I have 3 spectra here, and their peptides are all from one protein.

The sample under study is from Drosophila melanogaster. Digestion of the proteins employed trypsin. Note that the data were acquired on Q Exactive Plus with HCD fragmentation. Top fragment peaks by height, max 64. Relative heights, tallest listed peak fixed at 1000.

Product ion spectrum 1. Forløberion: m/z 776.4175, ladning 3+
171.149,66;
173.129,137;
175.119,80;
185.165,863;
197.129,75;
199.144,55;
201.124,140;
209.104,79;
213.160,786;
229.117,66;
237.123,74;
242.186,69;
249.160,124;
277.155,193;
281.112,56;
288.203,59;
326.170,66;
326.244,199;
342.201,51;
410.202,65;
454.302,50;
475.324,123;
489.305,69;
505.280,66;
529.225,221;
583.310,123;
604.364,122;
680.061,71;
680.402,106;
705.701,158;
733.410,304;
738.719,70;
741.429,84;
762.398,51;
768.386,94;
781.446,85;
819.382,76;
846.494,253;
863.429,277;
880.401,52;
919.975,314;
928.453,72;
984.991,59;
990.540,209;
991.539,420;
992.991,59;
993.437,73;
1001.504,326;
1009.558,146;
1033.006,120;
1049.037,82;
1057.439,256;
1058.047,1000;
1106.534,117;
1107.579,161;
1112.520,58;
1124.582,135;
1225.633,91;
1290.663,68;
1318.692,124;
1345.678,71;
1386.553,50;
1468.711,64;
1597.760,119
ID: IVLYIKEDQTDYLEESKIK
How sure: 99%
Marked peaks: 185.165 is a2+ | 213.160 is b2+ | 242.186 is y2-H2O+ | 249.160 is internal LY-CO | 277.155 is internal LY | 326.244 is b3+ | 475.324 is y4+ | 489.305 is b4+ | 505.280 is y8++ | 604.364 is y5+ | 705.701 is y17+++ | 733.410 is y6+ | 738.719 is y18+++ | 846.494 is y7+ | 863.429 is y14++ | 919.975 is y15++ | 991.539 is y8-H2O+ | 992.991 is y16-NH3++ | 1001.504 is y16++ | 1009.558 is y8+ | 1049.037 is y17-H2O++ | 1058.047 is y17++ | 1107.579 is y18++ | 1124.582 is y9+ | 1225.633 is y10+ | 1318.692 is b11+ | 1468.711 is y12+ | 1597.760 is y13+

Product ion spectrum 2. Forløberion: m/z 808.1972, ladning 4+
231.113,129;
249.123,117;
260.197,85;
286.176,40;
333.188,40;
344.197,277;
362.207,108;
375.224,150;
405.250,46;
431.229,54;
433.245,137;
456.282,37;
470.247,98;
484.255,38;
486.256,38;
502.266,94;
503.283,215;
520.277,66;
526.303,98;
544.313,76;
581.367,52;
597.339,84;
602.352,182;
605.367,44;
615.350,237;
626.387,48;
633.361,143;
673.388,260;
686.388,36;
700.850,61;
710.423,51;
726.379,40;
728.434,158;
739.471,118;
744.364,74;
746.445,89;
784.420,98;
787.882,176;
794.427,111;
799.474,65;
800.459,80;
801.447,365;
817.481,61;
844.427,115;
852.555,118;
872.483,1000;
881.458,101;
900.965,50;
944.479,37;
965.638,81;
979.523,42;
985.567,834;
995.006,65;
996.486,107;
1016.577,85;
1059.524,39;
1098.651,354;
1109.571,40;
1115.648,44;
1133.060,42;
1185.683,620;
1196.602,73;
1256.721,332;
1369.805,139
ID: AVKDLVILLFETSLLSSGFSLDSPQVHASR
How sure: 90%
Marked peaks: 333.188 is y3+ | 470.247 is y4+ | 626.387 is b6+ | 700.850 is y13++ | 739.471 is b7+ | 744.364 is y14++ | 787.882 is y15++ | 794.427 is y7+ | 844.427 is y16++ | 852.555 is b8+ | 881.458 is y8+ | 900.965 is y17++ | 944.479 is y18++ | 965.638 is b9+ | 995.006 is y19++ | 996.486 is y9+ | 1059.524 is y20++ | 1109.571 is y10+ | 1133.060 is y21++ | 1196.602 is y11+

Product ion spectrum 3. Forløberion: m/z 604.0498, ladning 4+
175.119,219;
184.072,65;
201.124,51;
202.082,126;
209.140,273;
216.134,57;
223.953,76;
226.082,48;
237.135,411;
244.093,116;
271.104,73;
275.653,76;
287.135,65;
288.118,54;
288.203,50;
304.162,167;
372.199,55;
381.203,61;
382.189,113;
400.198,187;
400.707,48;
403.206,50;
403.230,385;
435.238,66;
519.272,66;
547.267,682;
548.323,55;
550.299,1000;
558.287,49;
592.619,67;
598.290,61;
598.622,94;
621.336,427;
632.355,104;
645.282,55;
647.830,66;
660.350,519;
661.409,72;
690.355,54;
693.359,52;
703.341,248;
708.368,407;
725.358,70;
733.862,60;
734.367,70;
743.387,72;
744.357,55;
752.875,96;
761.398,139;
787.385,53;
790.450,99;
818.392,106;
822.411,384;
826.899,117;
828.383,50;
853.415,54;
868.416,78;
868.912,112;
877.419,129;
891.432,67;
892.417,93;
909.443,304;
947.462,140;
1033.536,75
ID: HVYFITGESKDQVSNSAFVER
How sure: 99%
Marked peaks: 175.119 is y1+ | 184.072 is internal SN-H2O | 202.082 is internal SN | 209.140 is a2+ | 216.134 is internal SK | 237.135 is b2+ | 244.093 is internal DQ | 275.653 is y4++ | 287.135 is y2-NH3+ | 288.118 is internal TGE | 304.162 is y2+ | 372.199 is a3+ | 381.203 is b6++ | 382.189 is b3-H2O+ | 400.198 is b3+ | 400.707 is b7-H2O++ | 403.230 is y3+ | 519.272 is a4+ | 547.267 is b4+ | 550.299 is y4+ | 598.290 is b16+++ | 598.622 is b16+++ 13C | 621.336 is y5+ | 632.355 is a5+ | 660.350 is b5+ | 690.355 is y12++ | 703.341 is b12++ | 708.368 is y6+ | 725.358 is y13-NH3++ | 733.862 is y13++ | 734.367 is y13++ 13C | 743.387 is b6-H2O+ | 744.357 is b13-NH3++ | 752.875 is b13++ | 761.398 is b6+ | 787.385 is b14-H2O++ | 818.392 is y15-NH3++ | 822.411 is y7+ | 826.899 is y15++ | 853.415 is b15++ | 868.416 is y16-H2O++ | 868.912 is y16-NH3++ | 877.419 is y16++ | 891.432 is y8-H2O+ | 892.417 is y8-NH3+ | 909.443 is y8+ | 947.462 is b8+

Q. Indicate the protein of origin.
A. Heat shock protein 83 (Hsp83, P02828).

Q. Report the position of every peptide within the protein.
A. IVLYIKEDQTDYLEESKIK (174-192), HVYFITGESKDQVSNSAFVER (475-495), AVKDLVILLFETSLLSSGFSLDSPQVHASR (643-672).

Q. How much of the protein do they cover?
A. 70 of 717 residues covered (10%).